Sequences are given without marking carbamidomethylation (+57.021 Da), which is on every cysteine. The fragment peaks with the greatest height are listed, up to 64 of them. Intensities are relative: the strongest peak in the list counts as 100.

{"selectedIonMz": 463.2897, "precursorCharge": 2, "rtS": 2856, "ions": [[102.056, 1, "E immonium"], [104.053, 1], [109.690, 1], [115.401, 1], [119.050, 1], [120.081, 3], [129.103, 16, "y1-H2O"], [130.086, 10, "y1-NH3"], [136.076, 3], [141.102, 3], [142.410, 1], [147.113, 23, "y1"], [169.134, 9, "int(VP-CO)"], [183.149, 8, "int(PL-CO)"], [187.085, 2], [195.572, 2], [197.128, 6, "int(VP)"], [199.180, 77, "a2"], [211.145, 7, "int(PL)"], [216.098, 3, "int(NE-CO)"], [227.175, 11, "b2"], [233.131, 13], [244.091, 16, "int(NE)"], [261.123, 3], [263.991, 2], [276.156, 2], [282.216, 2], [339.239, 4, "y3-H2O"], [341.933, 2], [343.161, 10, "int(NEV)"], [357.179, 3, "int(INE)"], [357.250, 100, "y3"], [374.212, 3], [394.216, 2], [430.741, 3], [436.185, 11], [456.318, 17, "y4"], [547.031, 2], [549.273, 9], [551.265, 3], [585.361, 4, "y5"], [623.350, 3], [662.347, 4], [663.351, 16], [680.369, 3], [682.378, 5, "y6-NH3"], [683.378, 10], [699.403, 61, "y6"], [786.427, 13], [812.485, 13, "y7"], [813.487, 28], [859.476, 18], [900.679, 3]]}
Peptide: IINEVPLK
Match confidence: almost certain, 99%
Runners-up: n/a
Precursor mass error: +0.5 ppm
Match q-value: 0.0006
Residues whose order the peaks leave open: P6-L7

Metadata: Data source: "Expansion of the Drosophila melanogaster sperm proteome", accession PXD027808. The origin of the sample is Drosophila melanogaster. Conditions of this sample: strain: w1118; material: sperm from seminal vesicles; time: 7 days old; medium: cornmeal medium. Digestion protease: trypsin. Instrument of acquisition: Q Exactive.